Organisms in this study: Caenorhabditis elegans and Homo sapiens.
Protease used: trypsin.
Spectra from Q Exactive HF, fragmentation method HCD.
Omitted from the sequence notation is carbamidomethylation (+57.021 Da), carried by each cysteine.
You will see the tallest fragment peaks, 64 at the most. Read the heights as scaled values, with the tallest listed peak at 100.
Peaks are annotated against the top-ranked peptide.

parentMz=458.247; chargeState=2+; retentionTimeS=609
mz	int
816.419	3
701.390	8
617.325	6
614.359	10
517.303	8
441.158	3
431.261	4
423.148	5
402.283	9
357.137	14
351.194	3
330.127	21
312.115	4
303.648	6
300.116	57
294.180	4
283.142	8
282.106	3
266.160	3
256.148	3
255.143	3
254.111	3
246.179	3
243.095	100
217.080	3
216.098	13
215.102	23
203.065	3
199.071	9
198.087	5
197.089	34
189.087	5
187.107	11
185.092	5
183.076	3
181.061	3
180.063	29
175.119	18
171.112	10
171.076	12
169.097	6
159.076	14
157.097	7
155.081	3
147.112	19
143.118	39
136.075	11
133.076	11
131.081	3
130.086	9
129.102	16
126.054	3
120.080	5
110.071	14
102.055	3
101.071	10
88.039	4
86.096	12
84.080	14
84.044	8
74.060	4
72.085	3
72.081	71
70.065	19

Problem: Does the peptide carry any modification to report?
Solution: None.

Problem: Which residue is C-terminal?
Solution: That is arginine (R).

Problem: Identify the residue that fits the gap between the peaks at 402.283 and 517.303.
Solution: The two peaks differ by 115.020; this matches aspartate (D), residue mass 115.027.

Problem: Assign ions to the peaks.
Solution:
72.08 V immonium
300.12 internal-DSP
197.09 b2-H2O
215.10 b2
70.07 P immonium
175.12 y1
84.08 K-NH3 immonium
187.11 a2
614.36 y5
402.28 y3
517.30 y4
701.39 y6
88.04 D immonium
816.42 y7
282.11 internal-DSP-H2O
351.19 y6^2

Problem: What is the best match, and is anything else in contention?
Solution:
1. VDSPDVKR (confidence 0.99)

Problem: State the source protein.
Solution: Hepatoma-derived growth factor-related protein 2 (HDGFL2, Q7Z4V5, Homo sapiens), residues 488 to 495.

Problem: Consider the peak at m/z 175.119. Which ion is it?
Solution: The annotation at m/z 175.119 is y1, which stands for the last residue (R), charge 1+.